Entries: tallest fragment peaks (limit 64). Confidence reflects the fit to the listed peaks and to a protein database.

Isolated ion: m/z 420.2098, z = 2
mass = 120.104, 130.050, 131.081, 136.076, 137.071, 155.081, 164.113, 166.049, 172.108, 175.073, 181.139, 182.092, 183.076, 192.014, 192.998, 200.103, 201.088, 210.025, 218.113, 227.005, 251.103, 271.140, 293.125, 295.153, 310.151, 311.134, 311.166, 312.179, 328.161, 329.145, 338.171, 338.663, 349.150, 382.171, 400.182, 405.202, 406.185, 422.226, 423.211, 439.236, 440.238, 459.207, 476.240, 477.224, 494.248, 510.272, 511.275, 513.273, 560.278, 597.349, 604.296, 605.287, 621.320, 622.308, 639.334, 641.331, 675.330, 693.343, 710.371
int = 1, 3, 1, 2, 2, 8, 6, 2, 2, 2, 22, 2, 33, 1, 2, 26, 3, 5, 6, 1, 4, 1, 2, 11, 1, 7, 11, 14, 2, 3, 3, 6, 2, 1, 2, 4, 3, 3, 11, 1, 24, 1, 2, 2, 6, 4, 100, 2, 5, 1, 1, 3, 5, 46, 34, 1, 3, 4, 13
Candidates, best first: {"EAQAQHR": "75%"}
Observed mass: 838.405 Da
Matched peaks: int. AQ-CO 172.108, b2-H2O 183.076, int. AQ 200.103, b2 201.088, int. AQA 271.140, y2-NH3 295.153, b3-H2O 311.134, y2 312.179, int. QAQ 328.161, b3 329.145, b4-H2O 382.171, b4 400.182, y3-H2O 422.226, y3-NH3 423.211, y3 440.238, y4-NH3 494.248, y4 511.275, y5-NH3 622.308, y5 639.334, y6-NH3 693.343, y6 710.371

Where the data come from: The proteins were cleaved with trypsin. Fragment spectra were generated by HCD and measured on Orbitrap Fusion.